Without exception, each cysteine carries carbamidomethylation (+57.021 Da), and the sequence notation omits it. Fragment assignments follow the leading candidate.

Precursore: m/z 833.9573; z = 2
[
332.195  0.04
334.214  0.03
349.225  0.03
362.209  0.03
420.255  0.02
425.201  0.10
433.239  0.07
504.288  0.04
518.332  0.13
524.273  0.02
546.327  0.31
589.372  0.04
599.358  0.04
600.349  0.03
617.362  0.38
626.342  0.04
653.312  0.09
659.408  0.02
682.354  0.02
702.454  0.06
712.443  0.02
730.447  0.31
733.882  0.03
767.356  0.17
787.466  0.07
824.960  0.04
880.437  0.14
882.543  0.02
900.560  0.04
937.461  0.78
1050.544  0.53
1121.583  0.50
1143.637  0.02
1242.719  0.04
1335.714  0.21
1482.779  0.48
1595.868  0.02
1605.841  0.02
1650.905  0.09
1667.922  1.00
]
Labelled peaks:
m/z 425.201: y3
m/z 524.273: y4
m/z 653.312: y5
m/z 767.356: y6
m/z 880.437: y7
m/z 937.461: y8
m/z 1050.544: y9
m/z 1121.583: y10
m/z 1335.714: y11
m/z 1482.779: y12
m/z 1595.868: y13
m/z 332.195: b3
m/z 546.327: b4
m/z 617.362: b5
m/z 730.447: b6
m/z 787.466: b7
m/z 900.560: b8
m/z 1143.637: b10
m/z 1242.719: b11
m/z 599.358: b5-H2O
m/z 712.443: b6-H2O
m/z 882.543: b8-H2O
m/z 518.332: a4
m/z 589.372: a5
m/z 702.454: a6
m/z 334.214: internal FK[+86.0368]-CO
m/z 362.209: internal FK[+86.0368]
Candidate: ALFK[+86.0368]ALGLNEVDYK [0.90]
Calculated mass: 1665.8978 Da
Cleavages seen: 11 of 13
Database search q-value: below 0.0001
Protein: Unconventional myosin-VI (Myo6, Q64331)
Protein positions: 737-750
Taxon: Mus musculus
Neutral mass: 1665.900 Da

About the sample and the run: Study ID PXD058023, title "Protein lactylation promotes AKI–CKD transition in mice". This one is from Mus musculus. Sample conditions: material: kidney. The protease used was trypsin. The peptides were measured on timsTOF Pro. Processing: isotope clusters collapsed and converted to charge 1; other peaks left as measured.